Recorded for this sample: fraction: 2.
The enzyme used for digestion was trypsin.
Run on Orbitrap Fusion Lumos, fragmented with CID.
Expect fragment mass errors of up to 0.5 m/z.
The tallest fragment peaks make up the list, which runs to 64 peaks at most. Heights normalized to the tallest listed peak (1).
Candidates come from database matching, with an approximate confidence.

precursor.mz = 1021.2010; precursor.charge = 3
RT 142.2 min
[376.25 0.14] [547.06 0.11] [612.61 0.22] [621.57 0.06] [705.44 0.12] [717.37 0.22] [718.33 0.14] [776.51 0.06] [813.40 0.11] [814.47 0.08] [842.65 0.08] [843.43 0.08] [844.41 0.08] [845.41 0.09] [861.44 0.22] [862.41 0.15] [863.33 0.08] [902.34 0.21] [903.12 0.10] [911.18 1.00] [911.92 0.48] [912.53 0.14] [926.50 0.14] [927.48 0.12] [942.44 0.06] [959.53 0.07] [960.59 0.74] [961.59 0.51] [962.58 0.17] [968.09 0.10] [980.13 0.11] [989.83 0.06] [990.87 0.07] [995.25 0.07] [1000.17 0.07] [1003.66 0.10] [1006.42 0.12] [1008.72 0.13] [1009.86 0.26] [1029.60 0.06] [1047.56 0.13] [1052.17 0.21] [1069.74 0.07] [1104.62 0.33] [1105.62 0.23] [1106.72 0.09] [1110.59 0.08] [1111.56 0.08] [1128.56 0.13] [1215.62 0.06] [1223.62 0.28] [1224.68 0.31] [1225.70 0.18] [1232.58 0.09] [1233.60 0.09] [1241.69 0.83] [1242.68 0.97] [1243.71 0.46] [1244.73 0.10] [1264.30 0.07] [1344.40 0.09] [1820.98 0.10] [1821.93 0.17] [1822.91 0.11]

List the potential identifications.
* (+229.16)-YSFWLTTIPEQSFQGSPSADTLK(+229.16) (99%)

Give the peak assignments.
  376.25 y1
  621.57 b8^2
  705.44 y4
  776.51 y5
  813.40 b4
  845.41 y6-H2O
  911.18 y15^2
  926.50 b5
  942.44 y7-H2O
  960.59 y7
  961.59 y7 M+1
  1029.60 y8-H2O
  1047.56 y8
  1104.62 y9
  1105.62 y9 M+1
  1110.59 b7-H2O
  1128.56 b7
  1215.62 y10-NH3
  1223.62 b8-H2O
  1232.58 y10
  1241.69 b8
  1820.98 y15

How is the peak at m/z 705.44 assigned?
m/z 705.44 represents y4, namely the last 4 residues (DTLK), charge 1+.

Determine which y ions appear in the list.
y1, y4, y5, y7, y8, y9, y10 and y15.